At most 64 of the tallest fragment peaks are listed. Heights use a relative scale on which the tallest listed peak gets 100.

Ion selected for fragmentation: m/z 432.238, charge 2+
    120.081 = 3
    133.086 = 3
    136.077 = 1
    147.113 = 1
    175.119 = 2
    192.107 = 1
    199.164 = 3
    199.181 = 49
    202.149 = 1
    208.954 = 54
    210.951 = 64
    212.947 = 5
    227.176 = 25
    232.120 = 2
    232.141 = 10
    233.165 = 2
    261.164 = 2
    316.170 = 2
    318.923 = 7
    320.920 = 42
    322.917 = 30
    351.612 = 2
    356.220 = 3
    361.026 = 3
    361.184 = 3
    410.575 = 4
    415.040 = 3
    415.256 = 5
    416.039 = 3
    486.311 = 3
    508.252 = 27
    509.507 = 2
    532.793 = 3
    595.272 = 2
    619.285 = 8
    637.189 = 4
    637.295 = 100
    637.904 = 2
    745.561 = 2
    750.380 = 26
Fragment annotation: y1 = 175.119, y2 = 232.141, y3 = 361.184, y4 = 508.252, y5 = 637.295, y6 = 750.380, b2 = 227.176, b3 = 356.220, y5-H2O = 619.285, a2 = 199.181, F immonium = 120.081
Proposed sequence: LLQ(deam)FEGR 99%
Modifications: deamidation on Q3; Source protein: Cyclin-dependent kinase 16 (CDK16, Q00536); Residues: 426-432; Organism: Homo sapiens; Observed mass: 862.461 Da

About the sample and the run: Taxonomy: Homo sapiens. For digestion, trypsin was used. Fragmentation method: HCD.